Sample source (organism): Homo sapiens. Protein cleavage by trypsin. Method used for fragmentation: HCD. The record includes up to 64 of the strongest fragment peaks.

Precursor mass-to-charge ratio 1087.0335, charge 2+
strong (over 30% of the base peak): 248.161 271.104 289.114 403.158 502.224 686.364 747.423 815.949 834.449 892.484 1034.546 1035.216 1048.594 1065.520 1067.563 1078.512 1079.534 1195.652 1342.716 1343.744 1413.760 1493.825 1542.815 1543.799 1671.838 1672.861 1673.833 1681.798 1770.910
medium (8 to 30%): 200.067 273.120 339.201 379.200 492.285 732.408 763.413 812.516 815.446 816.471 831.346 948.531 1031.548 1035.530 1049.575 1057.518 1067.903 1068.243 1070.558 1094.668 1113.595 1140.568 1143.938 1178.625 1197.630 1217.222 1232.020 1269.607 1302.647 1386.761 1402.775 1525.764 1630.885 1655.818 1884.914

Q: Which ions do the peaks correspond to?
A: 248.161 = y2+ | 379.200 = y3+ | 492.285 = y4+ | 763.413 = y6+ | 834.449 = y7+ | 1048.594 = y9+ | 1195.652 = y10+ | 1342.716 = y11+ | 1413.760 = y12+ | 1542.815 = y13+ | 1671.838 = y14+ | 1770.910 = y15+ | 289.114 = b3+ | 403.158 = b4+ | 502.224 = b5+ | 831.346 = b8+ | 1681.798 = b15+ | 1031.548 = y9-NH3+ | 1178.625 = y10-NH3+ | 1525.764 = y13-NH3+ | 200.067 = b2-H2O+ | 271.104 = b3-H2O+ | 1078.512 = parent-NH3++ | 273.120 = int(SAN)

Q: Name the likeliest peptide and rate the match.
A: (carb)-SSANVEEAFFTLARDIMTK (99%)

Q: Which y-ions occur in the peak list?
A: y2, y3, y4, y6, y7, y9, y10, y11, y12, y13, y14 and y15.

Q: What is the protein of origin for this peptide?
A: Ras-related protein Rab-8B (RAB8B, Q92930), residues 154 to 172.

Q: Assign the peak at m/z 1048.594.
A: m/z: 1048.594 | Ion: y9+ | Description: the last 9 residues (TLARDIMTK), charge 1+